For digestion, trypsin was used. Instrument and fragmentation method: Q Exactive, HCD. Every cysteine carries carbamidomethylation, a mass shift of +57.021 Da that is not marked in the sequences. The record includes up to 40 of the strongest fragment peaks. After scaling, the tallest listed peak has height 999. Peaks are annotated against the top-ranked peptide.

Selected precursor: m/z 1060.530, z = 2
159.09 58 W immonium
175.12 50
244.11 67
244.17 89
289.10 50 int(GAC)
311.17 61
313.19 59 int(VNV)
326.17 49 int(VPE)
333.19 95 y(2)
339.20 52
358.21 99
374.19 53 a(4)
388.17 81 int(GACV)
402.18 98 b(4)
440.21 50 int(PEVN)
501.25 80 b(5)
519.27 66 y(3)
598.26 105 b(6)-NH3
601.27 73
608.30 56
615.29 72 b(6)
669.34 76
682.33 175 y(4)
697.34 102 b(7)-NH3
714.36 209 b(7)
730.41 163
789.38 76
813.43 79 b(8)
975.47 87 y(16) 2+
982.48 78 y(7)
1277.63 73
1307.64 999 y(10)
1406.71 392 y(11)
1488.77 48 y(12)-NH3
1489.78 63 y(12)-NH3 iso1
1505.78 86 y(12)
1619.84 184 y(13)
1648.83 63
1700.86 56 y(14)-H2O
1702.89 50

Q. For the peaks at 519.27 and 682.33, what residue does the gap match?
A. The interval measures 163.06 and matches tyrosine (Y), residue mass 163.06.

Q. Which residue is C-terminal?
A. It is lysine (K).

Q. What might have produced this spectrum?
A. LGACVNVVPEVNSVYWWK - 99%

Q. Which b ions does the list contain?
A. b4, b5, b6, b7 and b8.

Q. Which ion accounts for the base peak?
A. Peak m/z 1307.64 -> y(10): the last 10 residues (PEVNSVYWWK), charge 1+.